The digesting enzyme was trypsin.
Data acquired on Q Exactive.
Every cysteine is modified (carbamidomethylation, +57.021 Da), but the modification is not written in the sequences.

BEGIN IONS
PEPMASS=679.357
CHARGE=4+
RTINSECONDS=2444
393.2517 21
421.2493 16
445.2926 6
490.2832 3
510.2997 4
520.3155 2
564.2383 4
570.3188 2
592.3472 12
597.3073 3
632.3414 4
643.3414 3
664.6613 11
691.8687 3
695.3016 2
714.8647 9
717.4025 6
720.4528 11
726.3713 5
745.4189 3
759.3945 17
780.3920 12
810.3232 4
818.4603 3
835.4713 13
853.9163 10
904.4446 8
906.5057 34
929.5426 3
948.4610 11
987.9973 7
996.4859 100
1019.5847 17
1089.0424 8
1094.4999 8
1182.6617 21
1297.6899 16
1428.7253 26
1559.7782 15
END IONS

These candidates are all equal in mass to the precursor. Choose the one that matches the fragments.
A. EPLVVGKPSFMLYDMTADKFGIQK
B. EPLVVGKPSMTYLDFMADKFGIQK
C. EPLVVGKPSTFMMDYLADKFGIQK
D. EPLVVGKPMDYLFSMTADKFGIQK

Option C.

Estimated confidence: 99%
Fragment assignments: y17^2 (996.4859); y8 (906.5057); y12 (1428.7253); y10 (1182.6617); y9 (1019.5847); y20^3 (759.3945); b4-H2O (421.2493); y11 (1297.6899); y13 (1559.7782); y7 (835.4713); y13^2 (780.3920); y5 (592.3472); y6 (720.4528); y17^3 (664.6613); y14^2 (853.9163); y12^2 (714.8647); y15^2 (904.4446); y19^2 (1089.0424); y19^3 (726.3713); y9^2 (510.2997); b5-H2O (520.3155)